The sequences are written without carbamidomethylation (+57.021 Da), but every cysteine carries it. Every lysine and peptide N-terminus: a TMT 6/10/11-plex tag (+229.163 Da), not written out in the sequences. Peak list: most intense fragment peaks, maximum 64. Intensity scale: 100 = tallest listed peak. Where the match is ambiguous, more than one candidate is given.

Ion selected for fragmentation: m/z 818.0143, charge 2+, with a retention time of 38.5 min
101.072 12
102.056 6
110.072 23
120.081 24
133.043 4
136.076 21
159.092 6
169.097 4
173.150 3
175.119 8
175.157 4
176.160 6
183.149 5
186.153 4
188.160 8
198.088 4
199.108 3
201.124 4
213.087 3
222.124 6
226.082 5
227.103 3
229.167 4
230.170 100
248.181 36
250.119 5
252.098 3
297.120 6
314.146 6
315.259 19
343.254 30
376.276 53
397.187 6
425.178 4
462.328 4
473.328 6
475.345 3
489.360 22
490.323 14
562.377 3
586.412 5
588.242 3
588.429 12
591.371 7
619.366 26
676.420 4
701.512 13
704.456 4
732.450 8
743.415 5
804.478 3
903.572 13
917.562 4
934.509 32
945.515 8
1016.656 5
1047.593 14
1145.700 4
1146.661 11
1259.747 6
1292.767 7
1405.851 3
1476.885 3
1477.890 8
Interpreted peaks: y1 +K (376.276) | y2 +I (489.360) | y3 +V (588.429) | y4 +I (701.512) | y6 +SD (903.572) | y7 +I (1016.656) | y8 +E (1145.700) | y9 +F (1292.767) | b1 +L (343.254) | b2 +F (490.323) | b3 +E (619.366) | b4 +I (732.450) | b6 +SD (934.509) | b7 +I (1047.593) | b8 +V (1146.661) | b9 +I (1259.747) | a1 (315.259) | a2 (462.328) | a3 (591.371) | a4 (704.456) | int(IS) (201.124) | immonium E (102.056) | immonium F (120.081) | cleaved tag (230.170)
Proposed sequence: LFEISDIVIK 0.99
Formula: C72[13C]8H133N13[15N]2O20; Monoisotopic mass: 1634.0060 Da; Error: +4.9 ppm; Matched intensity: 63%; Cleavages seen: 8 of 9; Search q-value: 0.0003; Protein match: Phenylalanine--tRNA ligase beta subunit (FARSB, Q9NSD9); Residues whose order the peaks leave open: S5-D6

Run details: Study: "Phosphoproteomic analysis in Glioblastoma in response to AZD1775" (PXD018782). Organism: Homo sapiens. The proteins were cleaved with trypsin. MS/MS fragmentation: HCD.